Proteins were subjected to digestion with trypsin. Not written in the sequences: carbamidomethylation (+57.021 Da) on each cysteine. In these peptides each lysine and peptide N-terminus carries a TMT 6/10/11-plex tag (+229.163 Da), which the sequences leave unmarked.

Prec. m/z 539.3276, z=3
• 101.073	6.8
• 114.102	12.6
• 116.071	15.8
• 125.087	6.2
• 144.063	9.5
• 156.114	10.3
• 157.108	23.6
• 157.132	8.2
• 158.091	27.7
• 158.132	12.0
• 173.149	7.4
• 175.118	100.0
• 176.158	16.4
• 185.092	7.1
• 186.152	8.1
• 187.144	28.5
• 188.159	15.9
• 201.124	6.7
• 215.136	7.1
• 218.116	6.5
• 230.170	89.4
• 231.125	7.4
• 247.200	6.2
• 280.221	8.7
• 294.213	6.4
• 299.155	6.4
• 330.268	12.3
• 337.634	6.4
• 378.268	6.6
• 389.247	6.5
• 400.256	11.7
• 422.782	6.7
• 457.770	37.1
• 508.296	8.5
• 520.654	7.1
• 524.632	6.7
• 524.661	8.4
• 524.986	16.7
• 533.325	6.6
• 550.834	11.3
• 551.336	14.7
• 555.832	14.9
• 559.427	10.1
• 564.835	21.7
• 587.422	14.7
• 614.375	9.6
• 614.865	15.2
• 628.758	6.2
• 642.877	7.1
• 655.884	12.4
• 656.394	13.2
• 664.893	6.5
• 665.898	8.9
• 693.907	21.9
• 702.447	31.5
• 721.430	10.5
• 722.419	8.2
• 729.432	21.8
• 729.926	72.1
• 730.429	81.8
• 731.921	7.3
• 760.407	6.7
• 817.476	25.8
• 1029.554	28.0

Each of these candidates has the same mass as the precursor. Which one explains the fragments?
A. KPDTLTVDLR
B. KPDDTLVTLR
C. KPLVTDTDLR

Option B, KPDDTLVTLR.

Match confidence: firm
Fragment annotation: y1 at 175.118; whole tag at 230.170; b4++ at 457.770; y6 at 702.447; y9 at 1029.554; y1-NH3 at 158.091; y7 at 817.476; y1-H2O at 157.108; b6++ at 564.835; b6-H2O++ at 555.832; b1 at 587.422; b8-H2O++ at 655.884; b3++ at 400.256; b9++ at 721.430; a1 at 559.427; b7++ at 614.375; b5++ at 508.296; parent-H2O+++ at 533.325; y3 at 389.247; b8++ at 664.893; b1++ at 294.213